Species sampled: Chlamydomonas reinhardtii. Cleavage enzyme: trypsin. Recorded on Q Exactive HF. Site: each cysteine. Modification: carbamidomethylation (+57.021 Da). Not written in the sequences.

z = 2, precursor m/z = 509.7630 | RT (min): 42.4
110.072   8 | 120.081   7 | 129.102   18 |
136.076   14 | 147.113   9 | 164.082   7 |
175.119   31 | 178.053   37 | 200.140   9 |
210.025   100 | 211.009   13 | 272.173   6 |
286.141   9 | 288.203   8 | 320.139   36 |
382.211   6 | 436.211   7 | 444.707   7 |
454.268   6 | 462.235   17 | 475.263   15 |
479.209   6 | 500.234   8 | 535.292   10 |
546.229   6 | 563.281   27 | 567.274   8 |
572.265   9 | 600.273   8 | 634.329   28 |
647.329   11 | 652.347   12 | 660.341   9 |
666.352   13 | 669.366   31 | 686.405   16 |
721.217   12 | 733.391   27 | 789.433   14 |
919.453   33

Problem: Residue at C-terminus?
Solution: Lysine, i.e. K.

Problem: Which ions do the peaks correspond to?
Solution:
y1 +K 147.113
y3 +WE 462.235
y4 +T 563.281
y5 +A 634.329
y6 +V 733.391
y8 +GE 919.453
b3 +VGE 286.141
a2 129.102

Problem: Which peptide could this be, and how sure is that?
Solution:
* VGEVATWEK, probability 0.99

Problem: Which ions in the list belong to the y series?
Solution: y1, y3, y4, y5, y6 and y8.

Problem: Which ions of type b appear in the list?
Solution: b3.

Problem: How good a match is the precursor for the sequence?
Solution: That is an error of -1.6 ppm, since the calculated m/z is 509.7638.

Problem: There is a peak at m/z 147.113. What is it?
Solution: The ion y1 accounts for m/z 147.113: the last residue (K), charge 1+.